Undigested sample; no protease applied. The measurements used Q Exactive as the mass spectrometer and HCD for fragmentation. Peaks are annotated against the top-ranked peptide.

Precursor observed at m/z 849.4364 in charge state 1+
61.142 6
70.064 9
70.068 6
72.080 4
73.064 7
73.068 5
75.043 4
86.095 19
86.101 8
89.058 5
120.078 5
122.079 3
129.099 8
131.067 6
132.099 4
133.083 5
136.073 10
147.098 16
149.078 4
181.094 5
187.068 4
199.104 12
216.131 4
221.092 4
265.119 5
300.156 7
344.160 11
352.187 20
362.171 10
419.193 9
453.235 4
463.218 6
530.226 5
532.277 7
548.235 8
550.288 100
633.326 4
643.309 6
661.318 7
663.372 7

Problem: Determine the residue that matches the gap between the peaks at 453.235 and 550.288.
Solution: Gap 97.053: proline (P), residue mass 97.053.

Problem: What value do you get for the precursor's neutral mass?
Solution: The calculation (m/z − 1.00728) × 1 returns 848.429 Da.

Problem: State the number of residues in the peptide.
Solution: Length: 8 residues.

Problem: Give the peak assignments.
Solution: 352.187 -> y3 +YGL, 453.235 -> y4 +T, 550.288 -> y5 +P, 663.372 -> y6 +I, 300.156 -> b3 +GEI, 661.318 -> b6 +PTY, 532.277 -> y5-18, 643.309 -> b6-18, 633.326 -> a6, 221.092 -> int YG, 265.119 -> int TY, 344.160 -> int PTY-18, 362.171 -> int PTY, 419.193 -> int PTYG, 70.064 -> imm P, 86.095 -> imm L/I

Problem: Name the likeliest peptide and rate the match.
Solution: GEIPTYGL
Confidence in the match: secure

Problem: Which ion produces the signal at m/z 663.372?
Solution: You are looking at y6 at m/z 663.372, which corresponds to the last 6 residues (IPTYGL), charge 1+.